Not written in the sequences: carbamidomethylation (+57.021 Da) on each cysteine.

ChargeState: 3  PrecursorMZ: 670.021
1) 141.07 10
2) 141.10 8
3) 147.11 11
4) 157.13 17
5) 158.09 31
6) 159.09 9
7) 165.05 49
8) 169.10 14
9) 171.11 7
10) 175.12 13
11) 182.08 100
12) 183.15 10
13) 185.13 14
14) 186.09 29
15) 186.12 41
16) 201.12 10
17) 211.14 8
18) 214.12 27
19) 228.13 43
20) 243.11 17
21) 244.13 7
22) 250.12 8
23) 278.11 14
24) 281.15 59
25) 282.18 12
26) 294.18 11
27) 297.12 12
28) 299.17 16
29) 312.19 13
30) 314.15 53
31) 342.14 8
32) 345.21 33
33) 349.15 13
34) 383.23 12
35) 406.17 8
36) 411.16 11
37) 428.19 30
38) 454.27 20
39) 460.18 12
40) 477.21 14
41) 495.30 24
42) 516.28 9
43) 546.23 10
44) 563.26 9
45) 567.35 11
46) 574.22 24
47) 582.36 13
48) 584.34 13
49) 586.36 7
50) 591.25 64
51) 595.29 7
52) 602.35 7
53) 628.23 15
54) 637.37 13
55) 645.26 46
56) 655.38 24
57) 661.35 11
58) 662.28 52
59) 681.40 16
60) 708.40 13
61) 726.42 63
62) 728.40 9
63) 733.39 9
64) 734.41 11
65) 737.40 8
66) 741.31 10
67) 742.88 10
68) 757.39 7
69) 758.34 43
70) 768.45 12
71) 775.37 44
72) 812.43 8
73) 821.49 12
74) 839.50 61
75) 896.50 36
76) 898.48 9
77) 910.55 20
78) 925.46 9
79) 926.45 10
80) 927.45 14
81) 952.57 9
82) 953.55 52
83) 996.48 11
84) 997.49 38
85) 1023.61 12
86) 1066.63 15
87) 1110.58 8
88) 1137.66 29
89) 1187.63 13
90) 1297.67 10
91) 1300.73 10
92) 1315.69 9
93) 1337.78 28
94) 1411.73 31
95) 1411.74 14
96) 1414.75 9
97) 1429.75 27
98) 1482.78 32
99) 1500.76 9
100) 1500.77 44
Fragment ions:
| m/z | ion |
|---|---|
| 182.08 | y1 +Y |
| 281.15 | y2 +V |
| 186.09 | b2 +NA |
| 314.15 | b3 +Q |
| 428.19 | b4 +N |
| 591.25 | b5 +Y |
| 662.28 | b6 +A |
| 775.37 | b7 +I |
| 1429.75 | b14 |
| 1500.77 | b15 +A |
| 733.39 | y7-H2O |
| 297.12 | b3-NH3 |
| 411.16 | b4-NH3 |
| 574.22 | b5-NH3 |
| 645.26 | b6-NH3 |
| 758.34 | b7-NH3 |
| 1411.73 | b14-H2O |
| 1482.78 | b15-H2O |
| 158.09 | a2 |
| 563.26 | a5 |
| 244.13 | int(TAA) |
| 294.18 | int(PLT-H2O) |
| 299.17 | int(ALN) |
| 312.19 | int(PLT) |
| 349.15 | int(NYA) |
| 383.23 | int(PLTA) |
| 406.17 | int(QNY) |
| 454.27 | int(PLTAA) |
| 477.21 | int(AQNY) |
Interpretation: NAQNYAIGSKPLTAALNVY, secure, 99%
Mods: none
Calculated monoisotopic mass: 2007.0425 Da
Explained intensity: 42%
Bond coverage: 10 of 18
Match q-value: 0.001
Measured neutral mass: 2007.041 Da
Order not fixed by the main ion series: N1-A2, G8-A14, L16-N17

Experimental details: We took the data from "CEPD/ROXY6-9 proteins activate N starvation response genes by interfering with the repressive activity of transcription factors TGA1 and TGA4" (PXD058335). Origin (species): Arabidopsis thaliana. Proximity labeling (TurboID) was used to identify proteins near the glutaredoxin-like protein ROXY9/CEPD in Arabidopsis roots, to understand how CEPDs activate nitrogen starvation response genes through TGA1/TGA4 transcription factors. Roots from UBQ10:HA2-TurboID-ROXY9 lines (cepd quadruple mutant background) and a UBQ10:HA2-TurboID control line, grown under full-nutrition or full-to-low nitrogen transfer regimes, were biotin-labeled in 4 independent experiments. Conditions of this sample: strain: Col-0; material: root; treatment: biotin 150 µM, 1 h; extract: streptavidin pull-down of biotinylated proteins. The digest was prepared with trypsin. Mass spectrometer used: Q Exactive HF. Fragment peaks have been charge-reduced to 1+ wherever their charge could be determined.